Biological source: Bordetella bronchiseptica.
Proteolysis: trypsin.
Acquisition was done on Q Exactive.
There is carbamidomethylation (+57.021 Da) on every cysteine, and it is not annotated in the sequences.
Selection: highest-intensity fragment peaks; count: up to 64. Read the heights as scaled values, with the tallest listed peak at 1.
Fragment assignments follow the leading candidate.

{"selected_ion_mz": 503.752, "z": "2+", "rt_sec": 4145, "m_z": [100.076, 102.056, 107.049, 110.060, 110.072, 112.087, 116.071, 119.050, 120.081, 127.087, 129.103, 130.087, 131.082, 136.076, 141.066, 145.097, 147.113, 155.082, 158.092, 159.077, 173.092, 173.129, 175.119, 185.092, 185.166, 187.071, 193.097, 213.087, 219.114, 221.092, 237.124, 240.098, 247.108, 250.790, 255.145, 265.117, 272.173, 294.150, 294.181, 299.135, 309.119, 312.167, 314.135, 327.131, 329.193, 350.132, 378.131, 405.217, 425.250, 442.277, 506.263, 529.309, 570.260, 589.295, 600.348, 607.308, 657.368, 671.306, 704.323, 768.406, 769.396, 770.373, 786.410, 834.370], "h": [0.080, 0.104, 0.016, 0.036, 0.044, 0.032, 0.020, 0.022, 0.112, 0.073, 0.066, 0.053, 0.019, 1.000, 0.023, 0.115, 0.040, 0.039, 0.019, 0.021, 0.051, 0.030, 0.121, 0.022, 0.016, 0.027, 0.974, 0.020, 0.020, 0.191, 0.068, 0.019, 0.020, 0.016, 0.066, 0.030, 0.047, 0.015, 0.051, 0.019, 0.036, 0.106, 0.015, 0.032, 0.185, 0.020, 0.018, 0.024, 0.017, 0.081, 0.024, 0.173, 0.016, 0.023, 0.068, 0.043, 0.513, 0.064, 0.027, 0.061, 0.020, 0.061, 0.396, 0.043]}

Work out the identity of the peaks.
y1 (175.12) | y2 (272.17) | y3 (329.19) | y4 (442.28) | y5 (529.31) | y6 (600.35) | y7 (657.37) | y8 (786.41) | b2 (221.09) | b3 (350.13) | y1-17 (158.09) | y2-17 (255.15) | y3-17 (312.17) | y4-17 (425.25) | y8-18 (768.41) | a2 (193.10) | int GP-28 (127.09) | int AS-28 (131.08) | int AS-18 (141.07) | int GP (155.08) | int AS (159.08) | int EG (187.07) | Imm-E (102.06) | Imm-R-17 (112.09) | Imm-Y (136.08)

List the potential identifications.
GYEGASLGPR [0.99]

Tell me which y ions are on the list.
y1, y2, y3, y4, y5, y6, y7 and y8.

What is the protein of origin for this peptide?
Outer membrane protein assembly factor BamA (bamA, A0ABR4RKG8), residues 653 to 662.

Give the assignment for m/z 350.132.
The peak at m/z 350.132 is b3: the first 3 residues (GYE), charge 1+.

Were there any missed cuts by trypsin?
No.